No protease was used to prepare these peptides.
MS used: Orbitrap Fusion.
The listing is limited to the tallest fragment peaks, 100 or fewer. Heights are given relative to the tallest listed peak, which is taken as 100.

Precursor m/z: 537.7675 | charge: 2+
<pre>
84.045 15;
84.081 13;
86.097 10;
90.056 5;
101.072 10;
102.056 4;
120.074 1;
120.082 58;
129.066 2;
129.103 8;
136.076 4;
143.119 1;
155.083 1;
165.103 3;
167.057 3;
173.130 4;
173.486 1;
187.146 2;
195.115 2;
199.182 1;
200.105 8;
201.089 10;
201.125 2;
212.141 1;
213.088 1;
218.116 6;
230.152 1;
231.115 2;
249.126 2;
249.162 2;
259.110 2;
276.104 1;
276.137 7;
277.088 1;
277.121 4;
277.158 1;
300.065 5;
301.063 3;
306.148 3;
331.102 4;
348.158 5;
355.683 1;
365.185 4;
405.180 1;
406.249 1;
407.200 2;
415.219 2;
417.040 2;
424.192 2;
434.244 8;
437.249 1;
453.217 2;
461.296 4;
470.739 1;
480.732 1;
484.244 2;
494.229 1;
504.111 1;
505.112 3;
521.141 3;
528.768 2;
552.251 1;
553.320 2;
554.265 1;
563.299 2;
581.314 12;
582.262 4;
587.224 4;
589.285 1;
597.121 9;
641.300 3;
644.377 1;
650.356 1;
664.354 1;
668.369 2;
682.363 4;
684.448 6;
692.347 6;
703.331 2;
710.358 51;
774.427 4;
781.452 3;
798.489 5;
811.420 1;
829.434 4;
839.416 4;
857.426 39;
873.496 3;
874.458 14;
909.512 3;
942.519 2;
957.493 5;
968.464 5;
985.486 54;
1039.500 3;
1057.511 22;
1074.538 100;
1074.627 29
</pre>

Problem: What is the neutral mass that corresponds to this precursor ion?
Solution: The calculation (m/z − 1.00728) × 2 returns 1073.520 Da.

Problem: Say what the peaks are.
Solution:
84.045	E-H2O immonium
84.081	K-NH3 immonium
90.056	y(1)
101.072	Q immonium
102.056	E immonium
120.082	F immonium
200.105	y(2)-H2O
201.089	y(2)-NH3
212.141	b(2)-H2O
218.116	y(2)
230.152	b(2)
249.126	FE-CO internal
259.110	FE-H2O internal
276.137	FQ internal
277.121	FE internal
306.148	TGF internal
348.158	y(3)-NH3
355.683	b(6)++
365.185	y(3)
405.180	EFQ internal
406.249	a(4)
424.192	FFE internal
434.244	b(4)
453.217	TGFF internal
484.244	b(8)-H2O++
494.229	y(4)
528.768	precursor-H2O++
552.251	FEFQ internal
553.320	a(5)
563.299	b(5)-H2O
581.314	b(5)
641.300	y(5)
682.363	a(6)
692.347	b(6)-H2O
710.358	b(6)
829.434	a(7)
839.416	b(7)-H2O
857.426	b(7)
957.493	a(8)
968.464	b(8)-NH3
985.486	b(8)
1074.538	precursor

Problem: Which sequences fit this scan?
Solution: KTGFFEFQA (near certain, 99%)

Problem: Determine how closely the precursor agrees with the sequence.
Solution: The expected m/z is 537.7664, making the error +2.1 ppm.

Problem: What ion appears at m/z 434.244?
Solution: The peak at m/z 434.244 is assigned to b(4), which represents the first 4 residues (KTGF), charge 1+.

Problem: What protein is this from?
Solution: Leucine--tRNA ligase, cytoplasmic (LARS1, Q9P2J5), residues 822 to 830.